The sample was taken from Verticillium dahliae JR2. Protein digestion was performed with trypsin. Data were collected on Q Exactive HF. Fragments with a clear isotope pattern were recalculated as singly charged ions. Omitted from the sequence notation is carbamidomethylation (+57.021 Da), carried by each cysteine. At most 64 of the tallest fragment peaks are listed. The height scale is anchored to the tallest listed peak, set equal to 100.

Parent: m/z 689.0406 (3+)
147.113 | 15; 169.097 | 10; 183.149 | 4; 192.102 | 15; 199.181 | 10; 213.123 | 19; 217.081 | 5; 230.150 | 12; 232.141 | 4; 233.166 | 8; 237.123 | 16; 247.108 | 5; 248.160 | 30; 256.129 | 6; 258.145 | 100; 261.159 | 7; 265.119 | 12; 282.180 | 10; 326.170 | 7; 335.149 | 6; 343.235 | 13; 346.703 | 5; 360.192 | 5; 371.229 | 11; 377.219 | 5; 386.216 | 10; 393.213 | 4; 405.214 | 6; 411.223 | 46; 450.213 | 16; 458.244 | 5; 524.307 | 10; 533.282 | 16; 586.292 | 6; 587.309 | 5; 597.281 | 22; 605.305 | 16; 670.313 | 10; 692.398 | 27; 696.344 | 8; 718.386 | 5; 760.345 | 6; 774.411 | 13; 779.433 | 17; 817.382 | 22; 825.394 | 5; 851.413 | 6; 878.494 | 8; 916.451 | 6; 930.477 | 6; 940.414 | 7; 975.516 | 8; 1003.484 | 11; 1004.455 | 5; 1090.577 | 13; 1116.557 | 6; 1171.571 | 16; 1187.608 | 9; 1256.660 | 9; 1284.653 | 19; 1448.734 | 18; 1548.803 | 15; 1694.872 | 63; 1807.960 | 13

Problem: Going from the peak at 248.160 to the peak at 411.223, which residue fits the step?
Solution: The residue mass of tyrosine (Y) is 163.063, which matches the gap of 163.063.

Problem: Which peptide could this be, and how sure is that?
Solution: SGLIFVSRDPDVSPAIYTK
Conf.: fairly confident, 90%

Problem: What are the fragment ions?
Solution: y1 147.113, internal-PA 169.097, a3 230.150, internal-IF-CO 233.166, internal-YT-CO 237.123, internal-YT-H2O 247.108, y2 248.160, internal-SPA 256.129, b3 258.145, internal-IF 261.159, internal-YT 265.119, internal-PAI 282.180, a4 343.235, y6++ 346.703, b4 371.229, y3-H2O 393.213, y3 411.223, y4 524.307, y6 692.398, y14++ 774.411, y7 779.433, y8 878.494, b9 975.516, y10 1090.577, b11 1187.608, y13 1448.734, y15 1694.872, y16 1807.960

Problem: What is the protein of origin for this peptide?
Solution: Dipeptidyl-peptidase V (BJF96_g4784, A0AA44WI69), residues 256 to 274; it is shared, with other genes numbering 1.

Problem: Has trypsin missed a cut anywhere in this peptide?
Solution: 1 skipped, after R8.

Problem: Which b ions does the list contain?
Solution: b3, b4, b9 and b11.

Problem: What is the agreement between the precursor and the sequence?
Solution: We calculate m/z 689.0370, so the error is +5.2 ppm.